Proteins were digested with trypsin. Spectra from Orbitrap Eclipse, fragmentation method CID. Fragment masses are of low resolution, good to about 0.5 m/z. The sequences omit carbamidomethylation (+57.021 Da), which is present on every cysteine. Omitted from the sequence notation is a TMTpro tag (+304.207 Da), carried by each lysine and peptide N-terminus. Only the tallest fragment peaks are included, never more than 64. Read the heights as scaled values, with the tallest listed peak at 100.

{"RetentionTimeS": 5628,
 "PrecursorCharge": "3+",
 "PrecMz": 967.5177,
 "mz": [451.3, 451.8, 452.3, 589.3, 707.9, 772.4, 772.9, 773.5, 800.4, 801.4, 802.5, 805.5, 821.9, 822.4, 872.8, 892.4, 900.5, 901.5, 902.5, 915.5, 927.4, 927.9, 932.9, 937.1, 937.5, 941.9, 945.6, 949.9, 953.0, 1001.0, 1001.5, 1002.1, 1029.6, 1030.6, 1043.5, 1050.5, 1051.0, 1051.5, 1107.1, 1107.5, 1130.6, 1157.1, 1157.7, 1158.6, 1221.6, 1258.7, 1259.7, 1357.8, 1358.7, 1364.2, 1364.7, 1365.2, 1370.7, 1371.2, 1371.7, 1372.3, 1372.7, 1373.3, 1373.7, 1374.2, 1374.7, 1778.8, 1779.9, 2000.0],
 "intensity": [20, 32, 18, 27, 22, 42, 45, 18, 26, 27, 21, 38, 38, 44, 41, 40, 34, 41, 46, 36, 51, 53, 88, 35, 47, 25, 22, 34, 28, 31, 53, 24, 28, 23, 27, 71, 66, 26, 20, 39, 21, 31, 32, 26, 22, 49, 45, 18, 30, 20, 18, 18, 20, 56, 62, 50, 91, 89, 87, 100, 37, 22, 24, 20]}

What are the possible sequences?
NVLRDPAQSEEVTQEVLVEVWR, high

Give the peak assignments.
1050.5 -> b16^2+ | 1001.5 -> b15^2+ | 1258.7 -> y10 | 902.5 -> b5 | 1259.7 -> y10 13C | 772.4 -> b11^2+ | 872.8 -> b13^2+ | 1107.5 -> b17^2+ | 821.9 -> b12^2+ | 900.5 -> y7 | 1157.7 -> y9 | 451.8 -> b5^2+ | 1157.1 -> b18^2+ | 1029.6 -> y8 | 589.3 -> y4 | 801.4 -> y6 | 1158.6 -> y9 13C | 1030.6 -> y8 13C | 1221.6 -> b19^2+ | 707.9 -> b10^2+ | 1357.8 -> y11

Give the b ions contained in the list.
b5, b10, b11, b12, b13, b15, b16, b17, b18 and b19.

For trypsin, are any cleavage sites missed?
1, after R4.

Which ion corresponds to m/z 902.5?
m/z 902.5 is due to b5, that is, the first 5 residues (NVLRD), charge 1+.

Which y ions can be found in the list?
y4, y6, y7, y8, y9, y10 and y11.